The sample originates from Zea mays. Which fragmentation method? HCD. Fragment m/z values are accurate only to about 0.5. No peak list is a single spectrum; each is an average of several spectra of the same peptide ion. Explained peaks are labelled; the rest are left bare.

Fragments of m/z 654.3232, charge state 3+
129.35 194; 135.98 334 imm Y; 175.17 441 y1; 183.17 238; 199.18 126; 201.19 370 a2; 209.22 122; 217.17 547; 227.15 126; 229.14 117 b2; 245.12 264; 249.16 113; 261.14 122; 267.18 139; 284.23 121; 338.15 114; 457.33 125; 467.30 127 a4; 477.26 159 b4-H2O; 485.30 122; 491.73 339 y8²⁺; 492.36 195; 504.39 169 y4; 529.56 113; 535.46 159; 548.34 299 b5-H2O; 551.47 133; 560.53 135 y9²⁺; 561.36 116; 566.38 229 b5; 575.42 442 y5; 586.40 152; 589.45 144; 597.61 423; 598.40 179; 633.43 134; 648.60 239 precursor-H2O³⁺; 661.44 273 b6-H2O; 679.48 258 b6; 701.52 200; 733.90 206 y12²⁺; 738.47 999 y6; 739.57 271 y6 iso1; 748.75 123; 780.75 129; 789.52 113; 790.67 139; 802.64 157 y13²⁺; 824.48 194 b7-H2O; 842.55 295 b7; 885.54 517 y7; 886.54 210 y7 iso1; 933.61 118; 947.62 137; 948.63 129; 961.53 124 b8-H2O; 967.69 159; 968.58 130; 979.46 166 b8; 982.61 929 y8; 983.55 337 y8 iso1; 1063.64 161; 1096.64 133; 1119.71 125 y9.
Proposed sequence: EVEHALYHPFYATLDR
Confidence: secure
Lower-ranked matches: none in contention
Elemental formula: C91H129N23O26
Calculated monoisotopic mass: 1959.9479 Da
Order not shown by the fragments: E1-V2, T13-D15